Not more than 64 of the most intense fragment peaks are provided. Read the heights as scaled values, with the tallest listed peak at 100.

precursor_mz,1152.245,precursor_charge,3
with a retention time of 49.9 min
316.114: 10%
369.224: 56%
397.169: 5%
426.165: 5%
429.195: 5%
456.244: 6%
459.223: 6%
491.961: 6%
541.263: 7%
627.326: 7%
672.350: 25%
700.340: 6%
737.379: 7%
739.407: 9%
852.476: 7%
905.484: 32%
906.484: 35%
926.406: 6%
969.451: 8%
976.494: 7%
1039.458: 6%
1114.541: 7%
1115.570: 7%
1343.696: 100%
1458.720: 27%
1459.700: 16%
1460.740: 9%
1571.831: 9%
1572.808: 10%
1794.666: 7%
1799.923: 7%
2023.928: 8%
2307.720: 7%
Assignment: EDAITQQNTIQNEAVNLLDPGSSYLLQEPPR at M+1, probability 85%
Theoretical neutral mass: 3452.7060 Da | From protein: PRKC apoptosis WT1 regulator protein (PAWR, Q96IZ0) | Position in protein: 190-220 | Precursor neutral mass: 3453.713 Da (M+1 peak) | Order not shown by the fragments: E1-A3, T5-I10, Q11-L18, P20-L25, L26-E28, P29-R31
Assignments:
369.22 y3
739.41 y6
1343.70 y12
672.35 y12^2
1458.72 y13
316.11 b3
429.20 b4
1114.54 b10
456.24 int(NLLD)

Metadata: Source species: Homo sapiens. Recorded for this sample: run type: fraction series; strain: MHCC97H; material: cells; health: hepatocellular carcinoma; method: Q Exactive, data-dependent LC-MS/MS; fraction: fraction 7. Fragmentation technique: HCD.